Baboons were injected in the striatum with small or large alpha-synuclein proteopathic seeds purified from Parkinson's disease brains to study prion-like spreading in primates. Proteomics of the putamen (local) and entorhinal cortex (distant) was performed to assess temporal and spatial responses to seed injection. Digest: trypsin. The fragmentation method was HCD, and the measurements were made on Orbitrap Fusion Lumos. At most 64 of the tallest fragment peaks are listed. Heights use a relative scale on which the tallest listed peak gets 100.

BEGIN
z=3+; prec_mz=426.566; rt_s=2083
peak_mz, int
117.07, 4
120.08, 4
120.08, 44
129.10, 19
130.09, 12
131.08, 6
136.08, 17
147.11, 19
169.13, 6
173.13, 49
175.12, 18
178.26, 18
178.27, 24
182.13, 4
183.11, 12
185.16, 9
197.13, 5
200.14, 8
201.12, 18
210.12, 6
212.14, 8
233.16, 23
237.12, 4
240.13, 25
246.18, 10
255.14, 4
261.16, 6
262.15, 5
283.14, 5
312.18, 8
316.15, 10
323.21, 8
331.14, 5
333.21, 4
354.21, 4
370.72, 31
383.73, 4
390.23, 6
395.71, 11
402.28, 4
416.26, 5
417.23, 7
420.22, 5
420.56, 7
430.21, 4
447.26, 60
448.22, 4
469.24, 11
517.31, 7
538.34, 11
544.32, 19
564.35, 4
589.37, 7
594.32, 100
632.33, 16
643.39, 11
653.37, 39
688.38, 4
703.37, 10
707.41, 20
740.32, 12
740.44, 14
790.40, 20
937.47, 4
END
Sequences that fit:
1) QVLFSADDRVK (confident)
PTMs: none | Chemical formula: C56H92N16O18 | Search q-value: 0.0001 | Protein match: Fructose-bisphosphate aldolase (ALDOC, A0A096P398) | Location: 61-71 | Observed mass: 1276.676 Da
Annotated peaks:
147.11  y1
246.18  y2
402.28  y3
517.31  y4
632.33  y5
703.37  y6
790.40  y7
395.71  y7^2
937.47  y8
469.24  y8^2
129.10  y1-H2O
130.09  y1-NH3
210.12  b2-H2O
323.21  b3-H2O
200.14  a2
420.56  p-H2O^3
447.26  int VLFS
120.08  imm. F
Probably mixed in: LPVQLQR (2+), giving y1 175.12, y3 416.26, y4 544.32, y5 643.39, y6 740.44